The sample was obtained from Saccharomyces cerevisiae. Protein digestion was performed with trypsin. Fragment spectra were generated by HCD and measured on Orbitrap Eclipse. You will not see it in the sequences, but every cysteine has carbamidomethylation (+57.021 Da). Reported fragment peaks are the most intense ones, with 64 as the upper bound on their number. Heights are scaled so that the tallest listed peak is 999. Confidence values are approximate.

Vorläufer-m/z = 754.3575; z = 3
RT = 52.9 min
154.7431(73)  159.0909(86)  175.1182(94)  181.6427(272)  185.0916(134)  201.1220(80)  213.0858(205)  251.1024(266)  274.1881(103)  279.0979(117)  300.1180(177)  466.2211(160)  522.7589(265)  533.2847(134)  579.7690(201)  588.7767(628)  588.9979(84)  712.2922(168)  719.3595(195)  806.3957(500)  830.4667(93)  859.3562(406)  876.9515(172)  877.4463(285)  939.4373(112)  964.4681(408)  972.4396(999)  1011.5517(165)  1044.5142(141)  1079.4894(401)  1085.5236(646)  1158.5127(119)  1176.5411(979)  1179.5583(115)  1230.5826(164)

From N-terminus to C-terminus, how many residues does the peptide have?
Number of residues: 20.

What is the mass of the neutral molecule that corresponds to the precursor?
2260.051 Da, found by subtracting 1.00728 from the m/z and multiplying the difference by 3.

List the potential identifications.
ASSAEHEFLIPDSASWQMVR [confident, 99%]

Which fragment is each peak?
- 159.0909: imm(W)
- 175.1182: y1
- 185.0916: int PD-CO
- 213.0858: int PD
- 274.1881: y2
- 300.1180: int PDS
- 533.2847: y4
- 579.7690: y10-H2O(2+)
- 588.7767: y10(2+)
- 712.2922: b7
- 719.3595: y5
- 806.3957: y6
- 859.3562: b8
- 964.4681: y8
- 972.4396: b9
- 1079.4894: y9
- 1085.5236: b10
- 1176.5411: y10

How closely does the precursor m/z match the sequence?
m/z calculated: 754.3600. Resulting error: -3.4 ppm.

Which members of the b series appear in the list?
b7, b8, b9 and b10.

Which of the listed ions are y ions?
y1, y2, y4, y5, y6, y8, y9 and y10.

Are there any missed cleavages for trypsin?
There are none.